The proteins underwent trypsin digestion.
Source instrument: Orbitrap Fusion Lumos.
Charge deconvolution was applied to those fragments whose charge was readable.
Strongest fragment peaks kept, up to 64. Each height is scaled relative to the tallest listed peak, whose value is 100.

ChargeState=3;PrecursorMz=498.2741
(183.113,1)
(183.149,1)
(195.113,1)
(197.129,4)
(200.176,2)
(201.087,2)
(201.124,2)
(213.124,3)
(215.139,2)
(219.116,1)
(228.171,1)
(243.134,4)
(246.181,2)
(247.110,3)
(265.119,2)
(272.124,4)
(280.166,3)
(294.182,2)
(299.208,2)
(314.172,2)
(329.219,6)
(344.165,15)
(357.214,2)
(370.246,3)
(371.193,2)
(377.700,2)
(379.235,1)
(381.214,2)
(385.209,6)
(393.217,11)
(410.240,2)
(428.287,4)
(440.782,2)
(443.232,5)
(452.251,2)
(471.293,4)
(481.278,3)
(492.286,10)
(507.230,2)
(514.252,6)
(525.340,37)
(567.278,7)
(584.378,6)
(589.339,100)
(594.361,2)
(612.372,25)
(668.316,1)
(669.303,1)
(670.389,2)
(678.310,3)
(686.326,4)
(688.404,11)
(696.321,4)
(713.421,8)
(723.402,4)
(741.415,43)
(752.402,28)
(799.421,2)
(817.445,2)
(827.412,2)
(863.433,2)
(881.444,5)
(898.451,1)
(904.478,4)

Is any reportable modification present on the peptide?
Yes, list oxidation on M11.

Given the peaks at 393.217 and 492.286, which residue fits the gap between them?
Peak-to-peak difference 99.069; matches valine (V), residue mass 99.068.

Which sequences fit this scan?
KVAAELEYPVM[Oxidation]VK
ID confidence: confident

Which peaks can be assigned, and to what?
589.339: y5 | 741.415: b7 | 525.340: y5-CH4SO | 752.402: y6 | 612.372: b6 | 344.165: int(PVM[Oxidation]) | 393.217: y3 | 688.404: y6-CH4SO | 492.286: y4 | 713.421: a7 | 584.378: a6 | 385.209: int(AAEL) | 329.219: y3-CH4SO | 443.232: int(PVM[Oxidation]V) | 881.444: y7 | 197.129: int(PV) | 243.134: int(EL) | 723.402: b7-H2O | 904.478: b8 | 272.124: int(AAE) | 428.287: y4-CH4SO | 481.278: b5-H2O | 247.110: int(VM[Oxidation]) | 370.246: b4 | 594.361: b6-H2O | 817.445: y7-CH4SO | 246.181: y2 | 314.172: int(AEL) | 863.433: y7-H2O | 507.230: int(YPVM[Oxidation]) | 371.193: int(VAAE) | 200.176: a2 | 215.139: int(EL-CO) | 201.087: int(AE) | 299.208: b3 | 219.116: int(VM[Oxidation]-CO) | 228.171: b2

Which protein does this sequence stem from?
Urea amidolyase (DUR1,2, P32528), residues 776 to 788.